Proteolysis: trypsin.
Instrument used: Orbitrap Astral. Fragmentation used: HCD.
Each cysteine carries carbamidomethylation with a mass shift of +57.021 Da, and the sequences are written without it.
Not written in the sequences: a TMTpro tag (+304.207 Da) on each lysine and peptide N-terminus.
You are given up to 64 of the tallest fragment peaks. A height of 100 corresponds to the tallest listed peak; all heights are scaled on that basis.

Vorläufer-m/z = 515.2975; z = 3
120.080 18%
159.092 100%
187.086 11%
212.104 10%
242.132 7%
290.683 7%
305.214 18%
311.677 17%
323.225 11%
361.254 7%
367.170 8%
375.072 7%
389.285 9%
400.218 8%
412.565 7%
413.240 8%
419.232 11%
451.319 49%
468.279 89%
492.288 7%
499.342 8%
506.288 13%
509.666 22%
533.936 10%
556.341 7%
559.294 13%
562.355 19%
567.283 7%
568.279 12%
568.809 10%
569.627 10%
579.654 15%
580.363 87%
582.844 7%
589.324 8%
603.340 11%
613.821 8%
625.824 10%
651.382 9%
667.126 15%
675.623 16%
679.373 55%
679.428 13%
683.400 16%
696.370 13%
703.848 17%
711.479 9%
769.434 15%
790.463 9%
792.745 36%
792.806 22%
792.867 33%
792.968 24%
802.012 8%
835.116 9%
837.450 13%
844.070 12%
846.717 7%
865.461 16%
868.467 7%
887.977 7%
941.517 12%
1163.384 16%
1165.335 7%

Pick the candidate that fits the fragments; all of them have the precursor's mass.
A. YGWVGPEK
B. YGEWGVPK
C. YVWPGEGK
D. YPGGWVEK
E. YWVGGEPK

The answer is D, YPGGWVEK. For the b and y ions, the match counts are 4 for A, 2 for B, 2 for C, 7 for D and 2 for E.

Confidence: high, 98%
Assignments: 451.319 -> y(1)+ +K | 580.363 -> y(2)+ +E | 290.683 -> y(2)++ | 679.428 -> y(3)+ +V | 468.279 -> b(1)+ +Y | 679.373 -> b(4)+ +PGG | 865.461 -> b(5)+ +W | 562.355 -> y(2)-H2O+ | 651.382 -> a(4)+ | 212.104 -> internal PGG | 159.092 -> immonium W | 305.214 -> cleaved tag